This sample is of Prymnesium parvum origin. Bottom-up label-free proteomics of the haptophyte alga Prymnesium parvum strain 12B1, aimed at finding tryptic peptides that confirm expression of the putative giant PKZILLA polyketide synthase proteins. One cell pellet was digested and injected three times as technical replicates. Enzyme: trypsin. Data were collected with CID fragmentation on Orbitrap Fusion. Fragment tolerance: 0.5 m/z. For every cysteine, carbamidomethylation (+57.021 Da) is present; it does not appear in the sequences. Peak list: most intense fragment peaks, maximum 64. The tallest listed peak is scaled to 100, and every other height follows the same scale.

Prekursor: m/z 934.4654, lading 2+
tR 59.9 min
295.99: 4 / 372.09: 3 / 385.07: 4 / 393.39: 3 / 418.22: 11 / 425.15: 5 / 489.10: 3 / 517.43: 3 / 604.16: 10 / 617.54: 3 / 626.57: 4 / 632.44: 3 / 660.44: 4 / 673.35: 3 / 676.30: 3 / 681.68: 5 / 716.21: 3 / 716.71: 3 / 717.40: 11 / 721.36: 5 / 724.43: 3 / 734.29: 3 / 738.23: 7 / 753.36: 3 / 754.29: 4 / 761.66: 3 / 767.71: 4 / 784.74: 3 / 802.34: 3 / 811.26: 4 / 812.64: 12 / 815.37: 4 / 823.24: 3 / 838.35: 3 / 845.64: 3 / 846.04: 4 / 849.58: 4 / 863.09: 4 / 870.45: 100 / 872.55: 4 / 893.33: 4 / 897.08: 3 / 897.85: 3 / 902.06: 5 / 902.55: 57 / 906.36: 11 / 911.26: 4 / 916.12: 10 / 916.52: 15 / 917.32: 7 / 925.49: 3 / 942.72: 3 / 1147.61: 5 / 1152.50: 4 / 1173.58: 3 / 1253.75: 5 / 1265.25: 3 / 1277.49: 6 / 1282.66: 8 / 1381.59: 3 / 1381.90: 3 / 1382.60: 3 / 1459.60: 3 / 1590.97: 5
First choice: SGVGVSSM[Oxidation]GVM[Oxidation]KPELVMK (90%)
PTMs: oxidation on M8 and oxidation on M11
Chemical formula: C78H138N20O26S3
Theoretical neutral mass: 1866.9253 Da
Precursor error: -4.9 ppm
Intensity explained: 9%
Backbone bonds with an ion: 5 of 17
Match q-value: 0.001
From protein: V-type proton ATPase proteolipid subunit (AB1Y20_009433, A0AB34K3X4)
Residues: 36-53
Taxon: Prymnesium parvum
Stretches of unproven order: S1-V3, G4-S6, S7-M8, G9-K12, P13-V16, M17-K18
Peaks accounted for:
295.99: 4 "none" / 372.09: 3 "none" / 385.07: 4 "none" / 393.39: 3 "none" / 418.22: 11 "none" / 425.15: 5 "none" / 489.10: 3 "none" / 517.43: 3 "none" / 604.16: 10 "none" / 617.54: 3 "none" / 626.57: 4 "none" / 632.44: 3 "none" / 660.44: 4 "none" / 673.35: 3 "none" / 676.30: 3 "none" / 681.68: 5 "none" / 716.21: 3 "none" / 716.71: 3 "none" / 717.40: 11 "none" / 721.36: 5 "b8" / 724.43: 3 "none" / 734.29: 3 "none" / 738.23: 7 "none" / 753.36: 3 "none" / 754.29: 4 "none" / 761.66: 3 "none" / 767.71: 4 "none" / 784.74: 3 "none" / 802.34: 3 "none" / 811.26: 4 "none" / 812.64: 12 "y15++" / 815.37: 4 "none" / 823.24: 3 "none" / 838.35: 3 "none" / 845.64: 3 "none" / 846.04: 4 "none" / 849.58: 4 "none" / 863.09: 4 "none" / 870.45: 100 "none" / 872.55: 4 "none" / 893.33: 4 "none" / 897.08: 3 "none" / 897.85: 3 "none" / 902.06: 5 "none" / 902.55: 57 "none" / 906.36: 11 "none" / 911.26: 4 "none" / 916.12: 10 "none" / 916.52: 15 "none" / 917.32: 7 "none" / 925.49: 3 "parent-H2O++" / 942.72: 3 "none" / 1147.61: 5 "y10" / 1152.50: 4 "b12" / 1173.58: 3 "none" / 1253.75: 5 "none" / 1265.25: 3 "none" / 1277.49: 6 "none" / 1282.66: 8 "none" / 1381.59: 3 "y12" / 1381.90: 3 "none" / 1382.60: 3 "none" / 1459.60: 3 "none" / 1590.97: 5 "b16"